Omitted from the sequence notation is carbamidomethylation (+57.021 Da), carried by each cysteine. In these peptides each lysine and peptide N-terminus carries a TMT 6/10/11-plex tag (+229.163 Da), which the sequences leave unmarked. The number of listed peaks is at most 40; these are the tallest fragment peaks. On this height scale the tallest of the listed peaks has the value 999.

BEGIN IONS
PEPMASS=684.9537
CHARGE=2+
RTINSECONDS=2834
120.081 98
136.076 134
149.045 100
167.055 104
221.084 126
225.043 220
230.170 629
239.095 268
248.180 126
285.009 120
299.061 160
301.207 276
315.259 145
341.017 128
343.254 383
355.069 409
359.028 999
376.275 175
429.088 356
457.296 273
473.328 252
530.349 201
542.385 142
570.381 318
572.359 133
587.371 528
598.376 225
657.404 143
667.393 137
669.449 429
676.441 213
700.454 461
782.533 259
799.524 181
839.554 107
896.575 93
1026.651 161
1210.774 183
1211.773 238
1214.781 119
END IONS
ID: LNLVLGGPK - confident, 99%
Modifications: only the fixed ones
Molecular formula: C58[13C]8H115N13[15N]2O15
Theoretical neutral mass: 1367.8906 Da
Precursor mass error: +1.6 ppm
Explained intensity: 51%
Backbone bonds with an ion: 8 of 8
From protein: Flagellar protein FliL (E8L03_14205, A0ABX6NM83)
Precursor neutral mass: 1367.893 Da
Stretches of unproven order: none
Peak annotations: 230.170 is intact tag, 587.371 is y4, 700.454 is y5, 669.449 is b4, 343.254 is b1, 570.381 is b3, 457.296 is b2, 782.533 is b5, 473.328 is y2, 676.441 is parent-17^2, 530.349 is y3, 799.524 is y6, 376.275 is y1, 1026.651 is y8, 315.259 is a1, 542.385 is a3, 839.554 is b6, 896.575 is b7

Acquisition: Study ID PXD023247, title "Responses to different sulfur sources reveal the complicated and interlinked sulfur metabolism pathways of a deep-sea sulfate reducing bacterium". The sample was sourced from Oceanidesulfovibrio marinus. Recorded for this sample: run type: fraction series; strain: CS1; material: cells. The protease here was trypsin. Tandem mass spectra were obtained on Q Exactive Plus by means of HCD fragmentation.